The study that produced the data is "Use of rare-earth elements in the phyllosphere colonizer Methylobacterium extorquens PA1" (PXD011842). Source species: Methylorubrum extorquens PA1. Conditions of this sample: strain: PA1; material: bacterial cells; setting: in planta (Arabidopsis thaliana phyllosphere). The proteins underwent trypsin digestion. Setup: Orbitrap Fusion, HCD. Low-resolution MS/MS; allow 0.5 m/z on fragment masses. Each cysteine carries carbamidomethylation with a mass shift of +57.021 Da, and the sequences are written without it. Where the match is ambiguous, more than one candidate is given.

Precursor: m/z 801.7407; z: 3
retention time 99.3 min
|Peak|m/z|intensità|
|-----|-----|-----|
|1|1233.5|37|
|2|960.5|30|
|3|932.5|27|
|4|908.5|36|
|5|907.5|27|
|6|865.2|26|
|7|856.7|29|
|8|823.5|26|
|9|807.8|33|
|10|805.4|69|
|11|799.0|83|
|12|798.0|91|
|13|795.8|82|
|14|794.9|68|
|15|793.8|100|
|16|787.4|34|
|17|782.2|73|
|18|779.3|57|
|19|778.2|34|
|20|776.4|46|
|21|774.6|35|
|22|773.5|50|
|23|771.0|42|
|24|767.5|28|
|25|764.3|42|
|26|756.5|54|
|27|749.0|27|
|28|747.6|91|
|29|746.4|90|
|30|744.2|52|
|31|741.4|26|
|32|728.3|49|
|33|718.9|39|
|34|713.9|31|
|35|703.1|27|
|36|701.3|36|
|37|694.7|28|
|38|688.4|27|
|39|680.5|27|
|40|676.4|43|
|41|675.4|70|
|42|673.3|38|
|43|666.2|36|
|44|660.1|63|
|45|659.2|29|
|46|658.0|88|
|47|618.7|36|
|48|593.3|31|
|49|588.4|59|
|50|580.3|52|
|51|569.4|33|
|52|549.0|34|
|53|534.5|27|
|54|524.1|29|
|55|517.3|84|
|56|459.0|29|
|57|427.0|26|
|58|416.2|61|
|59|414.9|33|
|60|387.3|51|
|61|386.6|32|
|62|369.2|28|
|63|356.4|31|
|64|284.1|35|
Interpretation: VDSIAGDFPAEEIVTIASATPSGR
Confidence in the match: good, 90%
Modified residues: none | Molecular formula: C104H167N27O38 | Error: +1.6 ppm | Matched intensity: 22% | Cleavages seen: 7 of 23 | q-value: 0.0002 | Protein match: UDP-N-acetylglucosamine--N-acetylmuramyl-(pentapeptide) pyrophosphoryl-undecaprenol N-acetylglucosamine transferase (murG, A9VWV3) | Residues: 44-67 | Taxon: Methylorubrum extorquens | Stretches of unproven order: V1-F8, P9-V14, T15-I16, P21-R24
Assigned peaks: 416.2 [y4] | 517.3 [y5] | 588.4 [y6] | 675.4 [y7] | 746.4 [y8] | 787.4 [b8-18] | 795.8 [precursor-18^3+] | 805.4 [b8] | 865.2 [b17^2+] | 908.5 [b18^2+] | 960.5 [y10]